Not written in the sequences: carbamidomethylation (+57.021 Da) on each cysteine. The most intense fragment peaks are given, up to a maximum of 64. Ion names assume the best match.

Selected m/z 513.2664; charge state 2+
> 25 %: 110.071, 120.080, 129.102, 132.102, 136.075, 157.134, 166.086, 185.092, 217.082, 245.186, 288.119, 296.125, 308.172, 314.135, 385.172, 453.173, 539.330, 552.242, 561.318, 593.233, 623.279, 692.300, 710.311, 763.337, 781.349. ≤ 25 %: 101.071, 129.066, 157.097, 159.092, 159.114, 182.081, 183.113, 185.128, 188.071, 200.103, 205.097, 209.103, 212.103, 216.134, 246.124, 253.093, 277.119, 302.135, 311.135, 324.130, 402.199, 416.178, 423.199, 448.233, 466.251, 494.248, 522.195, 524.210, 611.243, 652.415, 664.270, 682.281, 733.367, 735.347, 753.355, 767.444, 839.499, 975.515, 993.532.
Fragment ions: immonium H (110.071), y1 (132.102), y2 (245.186), int. EAS (288.119), b3 (308.172), int. AHD (324.130), b4 (423.199), int. AHDE (453.173), b5 (552.242), b6 (623.279), b7-H2O (692.300), b7 (710.311), a8 (753.355), b8-H2O (763.337), b8 (781.349)
Proposed peptide: VAHDEASALL, probability 99%
Modified residues: none | Calculated mass: 1024.5189 Da | Error: -0.7 ppm | Matched intensity: 36% | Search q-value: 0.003 | From protein: K Homology domain-containing protein (nova-1, A0A4V0ILI5) | Termini: one end was not made by the enzyme | Stretches of unproven order: V1-H3

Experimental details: Biological source: Caenorhabditis elegans. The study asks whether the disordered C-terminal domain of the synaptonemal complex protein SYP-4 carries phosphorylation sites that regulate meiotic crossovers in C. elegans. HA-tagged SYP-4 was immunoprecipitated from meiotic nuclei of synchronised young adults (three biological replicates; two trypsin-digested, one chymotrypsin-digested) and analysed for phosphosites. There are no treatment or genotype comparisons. Experimental condition: strain: syp-4::ha(ie29); gfp::cosa-1(meIs8); genotype: HA-tagged SYP-4, GFP-tagged COSA-1; material: meiotic nuclei from germline; time: young adult (48 hours after L1); medium: peptone-enriched nematode growth medium with E. coli OP50; treatment: bait: anti-HA antibody (SYP-4::HA); extract: anti-HA immunoprecipitation, in-gel digestion. The enzyme used for digestion was chymotrypsin.